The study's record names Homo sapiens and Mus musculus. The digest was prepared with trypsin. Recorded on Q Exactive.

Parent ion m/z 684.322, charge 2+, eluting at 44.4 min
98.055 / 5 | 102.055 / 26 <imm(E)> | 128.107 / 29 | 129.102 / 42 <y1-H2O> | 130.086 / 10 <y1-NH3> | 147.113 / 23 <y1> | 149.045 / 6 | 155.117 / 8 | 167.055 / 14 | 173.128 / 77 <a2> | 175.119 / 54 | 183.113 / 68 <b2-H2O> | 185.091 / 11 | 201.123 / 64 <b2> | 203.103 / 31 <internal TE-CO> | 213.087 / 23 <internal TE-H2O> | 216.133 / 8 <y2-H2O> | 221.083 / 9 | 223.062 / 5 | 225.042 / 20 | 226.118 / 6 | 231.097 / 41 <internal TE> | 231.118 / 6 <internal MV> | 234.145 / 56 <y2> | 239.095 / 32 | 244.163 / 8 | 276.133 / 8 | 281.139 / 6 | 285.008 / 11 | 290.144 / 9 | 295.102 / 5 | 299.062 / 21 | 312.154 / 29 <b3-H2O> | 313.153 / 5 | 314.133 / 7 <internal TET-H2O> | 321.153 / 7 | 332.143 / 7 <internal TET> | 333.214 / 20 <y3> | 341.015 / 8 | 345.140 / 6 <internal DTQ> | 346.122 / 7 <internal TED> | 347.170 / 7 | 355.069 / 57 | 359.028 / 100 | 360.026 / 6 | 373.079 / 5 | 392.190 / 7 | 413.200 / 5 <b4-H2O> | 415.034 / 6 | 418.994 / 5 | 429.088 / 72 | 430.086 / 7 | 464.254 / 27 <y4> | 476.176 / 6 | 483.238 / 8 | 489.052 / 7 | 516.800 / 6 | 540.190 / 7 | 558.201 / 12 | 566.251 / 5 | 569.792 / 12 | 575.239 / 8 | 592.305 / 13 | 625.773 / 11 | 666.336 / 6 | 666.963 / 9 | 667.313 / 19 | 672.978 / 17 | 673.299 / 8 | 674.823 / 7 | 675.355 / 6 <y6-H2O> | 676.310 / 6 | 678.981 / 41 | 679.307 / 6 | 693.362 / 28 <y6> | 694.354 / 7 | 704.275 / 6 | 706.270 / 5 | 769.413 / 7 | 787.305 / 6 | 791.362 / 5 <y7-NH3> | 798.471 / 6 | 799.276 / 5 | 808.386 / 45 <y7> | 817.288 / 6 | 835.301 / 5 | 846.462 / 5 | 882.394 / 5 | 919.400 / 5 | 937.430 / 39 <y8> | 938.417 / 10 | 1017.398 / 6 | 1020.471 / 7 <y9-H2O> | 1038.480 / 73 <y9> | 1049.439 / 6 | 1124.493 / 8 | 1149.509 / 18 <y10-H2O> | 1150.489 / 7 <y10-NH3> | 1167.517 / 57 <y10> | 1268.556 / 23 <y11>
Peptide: VTETEDTQMVSK
Estimated confidence: 0.99
Alternatives: nothing close
Modifications: none
Chemical formula: C55H94N14O24S
Calculated mass: 1366.6286 Da
Matched intensity: 51%
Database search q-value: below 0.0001